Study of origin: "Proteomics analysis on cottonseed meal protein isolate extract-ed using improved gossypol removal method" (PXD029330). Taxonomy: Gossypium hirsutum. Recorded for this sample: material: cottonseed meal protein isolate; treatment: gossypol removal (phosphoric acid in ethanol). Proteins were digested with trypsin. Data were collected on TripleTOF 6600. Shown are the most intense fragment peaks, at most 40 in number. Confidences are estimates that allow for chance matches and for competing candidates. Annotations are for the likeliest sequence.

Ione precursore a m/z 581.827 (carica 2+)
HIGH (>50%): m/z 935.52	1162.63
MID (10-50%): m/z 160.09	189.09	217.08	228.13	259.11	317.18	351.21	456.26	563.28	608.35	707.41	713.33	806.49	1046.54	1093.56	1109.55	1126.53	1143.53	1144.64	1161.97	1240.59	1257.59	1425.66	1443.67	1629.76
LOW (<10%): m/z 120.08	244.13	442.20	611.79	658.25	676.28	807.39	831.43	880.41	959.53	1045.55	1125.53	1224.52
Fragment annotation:
m/z 351.21: y3 +FGK
m/z 608.35: y6 +SGI
m/z 707.41: y7 +V
m/z 806.49: y8 +V
m/z 935.52: y9 +E
m/z 228.13: b2 +VQ
m/z 456.26: b4 +EV
m/z 959.53: b9
m/z 1045.55: y10-H2O
m/z 1046.54: y10-NH3
m/z 244.13: int. VSG
m/z 120.08: Imm-F
Candidate: VQEVVSGIFGK
Probability correct: 99%
PTMs: none
Elemental formula: C53H87N13O16
Share of listed intensity explained: 34%
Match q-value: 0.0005
Order taken from the database: V1-Q2, S6-I8, G10-K11